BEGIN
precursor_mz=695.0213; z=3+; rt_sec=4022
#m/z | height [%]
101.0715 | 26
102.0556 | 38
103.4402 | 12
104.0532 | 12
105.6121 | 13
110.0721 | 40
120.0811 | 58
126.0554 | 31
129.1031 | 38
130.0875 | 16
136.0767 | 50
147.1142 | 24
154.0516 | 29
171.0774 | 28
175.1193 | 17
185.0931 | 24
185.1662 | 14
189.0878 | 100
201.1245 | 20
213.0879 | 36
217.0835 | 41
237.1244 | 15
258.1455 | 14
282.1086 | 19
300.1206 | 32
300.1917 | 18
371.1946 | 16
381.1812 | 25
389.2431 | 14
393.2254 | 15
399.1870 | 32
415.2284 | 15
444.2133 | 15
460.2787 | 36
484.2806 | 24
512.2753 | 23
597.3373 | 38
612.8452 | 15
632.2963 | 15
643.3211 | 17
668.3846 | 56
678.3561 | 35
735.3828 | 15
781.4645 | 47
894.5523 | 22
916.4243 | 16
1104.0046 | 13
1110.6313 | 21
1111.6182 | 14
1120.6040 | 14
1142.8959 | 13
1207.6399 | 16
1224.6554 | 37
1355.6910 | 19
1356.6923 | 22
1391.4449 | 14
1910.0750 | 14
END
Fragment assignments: {"y1": 147.1142, "y3": 389.2431, "y4": 460.2787, "y5": 597.3373, "y6": 668.3846, "y7": 781.4645, "y8": 894.5523, "y10": 1110.6313, "y11": 1224.6554, "y11++": 612.8452, "y12": 1355.6910, "y12++": 678.3561, "b2": 217.0835, "y1-H2O": 129.1031, "y1-NH3": 130.0875, "y2-H2O": 258.1455, "y11-NH3": 1207.6399, "a2": 189.0878, "int(PD-CO)": 185.0931, "int(PD)": 213.0879, "int(PDS-H2O)": 282.1086, "int(PDS)": 300.1206, "int(SVL)": 300.1917, "int(LAHA)": 393.2254, "int(NSEI)": 444.2133, "int(PDSVL)": 512.2753, "int(PDSVLM)": 643.3211, "E immonium": 102.0556, "M immonium": 104.0532, "H immonium": 110.0721, "y12 M+1": 1356.6923}
Possible peptides:
1. SEPDSVLMNSEILAHAIEK 0.99
Chemical formula: C89H147N23O32S; Mass error: +5.6 ppm; Share of listed intensity explained: 62%; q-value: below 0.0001; From protein: Isoleucine--tRNA ligase, mitochondrial (ISM1, P48526); Taxon: Saccharomyces cerevisiae; Neutral mass: 2082.042 Da; Residues the ladder does not order: S1-E2, P3-L7, S10-E11, I17-E18

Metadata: The biological source of the sample is Saccharomyces cerevisiae. Recorded for this sample: material: mitochondria; genotype: wild type; method: Orbitrap Exploris 480, DDA positive mode. The sample was digested using trypsin. Method used for fragmentation: HCD.